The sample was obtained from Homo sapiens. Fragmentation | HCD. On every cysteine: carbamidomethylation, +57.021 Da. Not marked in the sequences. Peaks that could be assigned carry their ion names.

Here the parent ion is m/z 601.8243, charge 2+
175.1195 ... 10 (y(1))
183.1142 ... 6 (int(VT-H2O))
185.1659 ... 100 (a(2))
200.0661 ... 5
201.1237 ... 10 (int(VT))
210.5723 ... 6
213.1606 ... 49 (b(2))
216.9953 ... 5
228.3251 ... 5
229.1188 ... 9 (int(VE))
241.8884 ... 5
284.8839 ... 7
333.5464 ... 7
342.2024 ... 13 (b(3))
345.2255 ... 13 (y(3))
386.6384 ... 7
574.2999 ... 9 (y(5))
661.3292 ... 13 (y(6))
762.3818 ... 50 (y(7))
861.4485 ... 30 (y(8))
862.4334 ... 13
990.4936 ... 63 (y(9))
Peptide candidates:
1. IVEVTSNDAVR 99%
Modified residues: none; Molecular formula: C50H87N15O19; Calculated monoisotopic mass: 1201.6303 Da; Bond coverage: 7 of 10; Order not shown by the fragments: I1-V2, N7-D8, A9-V10